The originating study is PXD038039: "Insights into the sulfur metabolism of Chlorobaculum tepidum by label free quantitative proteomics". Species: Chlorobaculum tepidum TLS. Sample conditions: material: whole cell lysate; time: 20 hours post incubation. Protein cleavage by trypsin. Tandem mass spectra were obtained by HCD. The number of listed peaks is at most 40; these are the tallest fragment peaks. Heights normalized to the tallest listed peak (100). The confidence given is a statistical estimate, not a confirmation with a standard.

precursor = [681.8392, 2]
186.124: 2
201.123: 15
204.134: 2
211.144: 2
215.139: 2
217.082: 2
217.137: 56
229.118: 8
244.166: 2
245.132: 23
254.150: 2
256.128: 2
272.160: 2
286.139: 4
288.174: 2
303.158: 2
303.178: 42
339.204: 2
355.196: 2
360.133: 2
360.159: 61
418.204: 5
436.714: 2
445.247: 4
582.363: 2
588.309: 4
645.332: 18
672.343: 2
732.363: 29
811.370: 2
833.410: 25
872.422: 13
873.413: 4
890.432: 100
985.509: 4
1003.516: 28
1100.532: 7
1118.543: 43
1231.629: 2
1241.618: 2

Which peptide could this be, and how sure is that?
  MLDIGTSGGLDGAR [99%]

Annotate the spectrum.
| m/z | ion |
|---|---|
| 201.123 | int(LD-CO) |
| 217.137 | a2 |
| 229.118 | int(LD) |
| 245.132 | b2 |
| 254.150 | int(IGT-H2O) |
| 272.160 | int(IGT) |
| 286.139 | int(DIG) |
| 303.178 | y3 |
| 360.159 | b3 |
| 418.204 | y4 |
| 436.714 | y10-H2O²⁺ |
| 588.309 | y6 |
| 645.332 | y7 |
| 732.363 | y8 |
| 833.410 | y9 |
| 872.422 | y10-H2O |
| 873.413 | y10-NH3 |
| 890.432 | y10 |
| 985.509 | y11-H2O |
| 1003.516 | y11 |
| 1100.532 | y12-H2O |
| 1118.543 | y12 |
| 1231.629 | y13 |

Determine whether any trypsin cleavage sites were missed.
None present.

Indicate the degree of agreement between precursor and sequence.
Compared with the calculated m/z (681.8377), the error amounts to +2.2 ppm.

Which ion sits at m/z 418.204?
That's y4 at m/z 418.204, in other words the last 4 residues (DGAR), charge 1+.

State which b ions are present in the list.
b2 and b3.